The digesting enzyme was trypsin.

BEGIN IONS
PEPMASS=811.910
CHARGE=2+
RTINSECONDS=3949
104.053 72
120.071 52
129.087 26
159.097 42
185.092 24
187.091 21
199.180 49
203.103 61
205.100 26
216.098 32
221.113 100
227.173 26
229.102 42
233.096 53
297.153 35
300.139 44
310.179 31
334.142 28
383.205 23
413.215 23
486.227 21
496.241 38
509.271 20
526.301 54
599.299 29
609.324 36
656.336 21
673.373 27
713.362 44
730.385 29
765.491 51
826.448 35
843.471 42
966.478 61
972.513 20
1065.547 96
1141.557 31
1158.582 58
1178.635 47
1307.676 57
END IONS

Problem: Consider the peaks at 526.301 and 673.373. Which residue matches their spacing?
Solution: The difference is 147.072, which corresponds to phenylalanine (F), residue mass 147.068.

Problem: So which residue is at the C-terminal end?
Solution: Threonine, symbol T.

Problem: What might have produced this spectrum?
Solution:
  IINNAFGIEEGLMTT - firm

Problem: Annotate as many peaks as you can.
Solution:
221.113,y2
104.053,imm. M
203.103,y2-H2O
1158.582,b11
526.301,b5
233.096,int(MT)
199.180,a2
713.362,b7-NH3
843.471,b8
826.448,b8-NH3
1141.557,b11-NH3
730.385,b7
334.142,y3-H2O
673.373,b6
205.100,int(MT-CO)
227.173,b2
413.215,int(INNA)
656.336,b6-NH3
509.271,b5-NH3
972.513,b9

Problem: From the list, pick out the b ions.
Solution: b2, b5, b6, b7, b8, b9 and b11.

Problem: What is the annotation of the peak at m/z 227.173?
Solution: m/z 227.173 is labelled b2, which refers to the first 2 residues (II), charge 1+.